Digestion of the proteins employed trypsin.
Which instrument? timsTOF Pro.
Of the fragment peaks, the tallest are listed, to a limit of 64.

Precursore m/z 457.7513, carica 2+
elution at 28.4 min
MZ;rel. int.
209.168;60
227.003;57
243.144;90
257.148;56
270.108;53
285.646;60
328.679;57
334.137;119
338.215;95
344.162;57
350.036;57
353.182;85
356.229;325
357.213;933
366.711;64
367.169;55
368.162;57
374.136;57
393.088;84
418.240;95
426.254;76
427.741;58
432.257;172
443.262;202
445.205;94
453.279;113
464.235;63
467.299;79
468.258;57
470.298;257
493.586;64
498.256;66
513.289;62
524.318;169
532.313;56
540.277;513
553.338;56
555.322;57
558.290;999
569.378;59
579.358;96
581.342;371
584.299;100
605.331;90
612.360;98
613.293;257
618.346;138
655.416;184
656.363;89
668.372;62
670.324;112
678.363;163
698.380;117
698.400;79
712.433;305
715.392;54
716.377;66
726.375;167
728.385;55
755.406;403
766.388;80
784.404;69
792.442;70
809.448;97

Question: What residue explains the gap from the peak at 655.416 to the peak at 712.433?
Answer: The two peaks differ by 57.017; this matches glycine (G), residue mass 57.021.

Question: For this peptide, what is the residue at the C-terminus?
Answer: Leucine or isoleucine (L/I).

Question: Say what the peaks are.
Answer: 357.213: y4 | 470.298: y5 +L | 655.416: y7 +GK | 712.433: y8 +G | 445.205: b5 | 558.290: b6 +L | 726.375: b8 +PA | 540.277: b6-H2O | 698.380: a8 | 243.144: GGK internal | 356.229: GGKL internal

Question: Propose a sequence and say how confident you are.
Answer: DSGGKLPAGL (0.99)

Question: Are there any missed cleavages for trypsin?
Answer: 1 missed, following K5.

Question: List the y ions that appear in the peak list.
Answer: y4, y5, y7 and y8.

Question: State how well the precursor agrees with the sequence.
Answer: The m/z calculates to 457.7507, so the error is +1.3 ppm.